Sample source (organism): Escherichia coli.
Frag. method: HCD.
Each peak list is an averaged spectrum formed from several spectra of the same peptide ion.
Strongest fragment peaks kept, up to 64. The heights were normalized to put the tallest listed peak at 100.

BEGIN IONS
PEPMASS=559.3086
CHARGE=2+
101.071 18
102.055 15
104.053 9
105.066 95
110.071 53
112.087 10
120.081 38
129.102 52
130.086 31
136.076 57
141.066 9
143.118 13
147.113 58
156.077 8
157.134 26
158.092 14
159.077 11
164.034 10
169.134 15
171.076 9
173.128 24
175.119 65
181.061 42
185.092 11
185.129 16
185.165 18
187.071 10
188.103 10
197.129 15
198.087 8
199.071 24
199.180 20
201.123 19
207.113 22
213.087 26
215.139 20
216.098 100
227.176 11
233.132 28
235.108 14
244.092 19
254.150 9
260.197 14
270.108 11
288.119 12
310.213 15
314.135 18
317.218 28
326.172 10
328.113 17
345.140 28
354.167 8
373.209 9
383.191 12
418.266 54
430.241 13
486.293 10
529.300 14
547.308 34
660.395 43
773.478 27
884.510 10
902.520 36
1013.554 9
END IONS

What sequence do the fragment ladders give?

Given a precursor m/z of 559.3086 and a charge of 2+, the neutral mass equals 1116.603 Da.

y ladder as read from the C-terminus, with water plus a proton (19.018) as the base:
y1 147.113: +128.095 = K
y2 260.197: +113.084 = L/I
y3 317.218: +57.021 = G
y4 418.266: +101.048 = T
y5 547.308: +129.042 = E
y6 660.395: +113.087 = L/I
y7 773.478: +113.083 = L/I
y8 902.520: +129.042 = E
Last y ion to whole peptide (MH+): 215.09 = possibly N + T, or Q + S (order not shown)

With a proton (1.007) as the starting point, the b ladder from the N-terminus reads:
b2 216.098: +215.091 = possibly N + T, or Q + S (order not shown)
b3 345.140: +129.042 = E

Putting the steps together: [215.091 Da]ELLETGLK. This is not a full sequence. Each L may be isoleucine.

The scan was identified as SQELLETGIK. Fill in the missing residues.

The gap of 215.091 is SQ, calculated 215.091.
The whole peptide comes to 1116.603 Da, against 1116.603 measured.

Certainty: 0.99
Annotated peaks:
101.071 imm(Q)
102.055 imm(E)
129.102 y1-H2O
130.086 y1-NH3
147.113 y1
188.103 a2
198.087 b2-H2O
199.071 b2-NH3
216.098 b2
260.197 y2
270.108 ETG-H2O internal
288.119 ETG internal
317.218 y3
328.113 b3-NH3
345.140 b3
418.266 y4
529.300 y5-H2O
547.308 y5
660.395 y6
773.478 y7
884.510 y8-H2O
902.520 y8
1013.554 y9-NH3